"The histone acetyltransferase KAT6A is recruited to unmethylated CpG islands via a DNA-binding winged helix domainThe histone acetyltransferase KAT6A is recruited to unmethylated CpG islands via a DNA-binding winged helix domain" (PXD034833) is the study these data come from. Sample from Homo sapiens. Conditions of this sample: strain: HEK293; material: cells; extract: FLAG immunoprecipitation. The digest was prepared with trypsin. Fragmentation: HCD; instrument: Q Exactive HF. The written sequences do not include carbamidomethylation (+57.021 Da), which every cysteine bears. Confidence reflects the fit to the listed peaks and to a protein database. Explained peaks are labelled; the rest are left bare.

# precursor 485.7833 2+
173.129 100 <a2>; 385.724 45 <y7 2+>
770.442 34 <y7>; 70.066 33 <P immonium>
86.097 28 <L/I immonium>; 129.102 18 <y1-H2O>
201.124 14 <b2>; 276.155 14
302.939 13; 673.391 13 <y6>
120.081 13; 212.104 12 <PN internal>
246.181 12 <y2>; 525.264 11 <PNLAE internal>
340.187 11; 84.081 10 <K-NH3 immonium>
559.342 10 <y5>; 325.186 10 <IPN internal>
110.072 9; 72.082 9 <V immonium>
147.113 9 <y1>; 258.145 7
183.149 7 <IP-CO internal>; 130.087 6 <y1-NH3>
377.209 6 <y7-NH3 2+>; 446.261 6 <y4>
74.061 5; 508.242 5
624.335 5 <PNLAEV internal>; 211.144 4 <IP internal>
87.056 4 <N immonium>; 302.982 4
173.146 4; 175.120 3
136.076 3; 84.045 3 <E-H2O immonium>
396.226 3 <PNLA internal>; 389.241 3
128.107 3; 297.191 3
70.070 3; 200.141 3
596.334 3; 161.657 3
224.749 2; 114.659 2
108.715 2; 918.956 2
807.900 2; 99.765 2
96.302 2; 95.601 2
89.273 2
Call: SIPNLAEVK
Assignment confidence: 99%
Mods: none | Precursor error: +2.6 ppm | Matched intensity: 76% | Backbone bonds with an ion: 6 of 8 | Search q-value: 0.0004 | Protein's organism: Homo sapiens | Neutral mass: 969.552 Da